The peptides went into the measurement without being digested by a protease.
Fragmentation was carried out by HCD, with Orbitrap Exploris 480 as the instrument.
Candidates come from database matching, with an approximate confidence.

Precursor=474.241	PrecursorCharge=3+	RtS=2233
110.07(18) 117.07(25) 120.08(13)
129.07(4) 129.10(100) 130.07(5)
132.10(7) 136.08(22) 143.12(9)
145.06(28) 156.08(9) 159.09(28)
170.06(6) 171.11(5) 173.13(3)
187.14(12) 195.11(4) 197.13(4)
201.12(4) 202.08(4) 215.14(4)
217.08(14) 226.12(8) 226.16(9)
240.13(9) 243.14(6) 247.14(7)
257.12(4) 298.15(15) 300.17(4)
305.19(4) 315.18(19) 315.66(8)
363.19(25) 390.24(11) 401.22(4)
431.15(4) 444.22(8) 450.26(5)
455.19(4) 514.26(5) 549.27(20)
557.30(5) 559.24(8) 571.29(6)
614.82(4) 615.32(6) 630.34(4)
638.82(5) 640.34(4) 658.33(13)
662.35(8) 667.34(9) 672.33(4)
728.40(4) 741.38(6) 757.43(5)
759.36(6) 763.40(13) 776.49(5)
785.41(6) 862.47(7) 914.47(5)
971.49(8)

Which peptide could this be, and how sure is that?
SGGDNKVTLWKES
Assignment confidence: 0.99
Other candidates: none found

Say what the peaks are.
117.07 a2; 145.06 b2; 159.09 imm W; 202.08 b3; 217.08 y2-H2O; 363.19 y3; 401.22 TLW internal; 431.15 b5; 444.22 WKE internal; 549.27 y4; 557.30 LWKE internal; 559.24 b6; 638.82 y11++; 658.33 b12++; 662.35 y5; 667.34 y12++; 759.36 b8; 763.40 y6; 862.47 y7

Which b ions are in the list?
b2, b3, b5, b6, b8 and b12.

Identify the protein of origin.
Protein SEC13 homolog (SEC13, P55735, Homo sapiens), residues 280 to 292.

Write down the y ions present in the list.
y3, y4, y5, y6, y7, y11 and y12.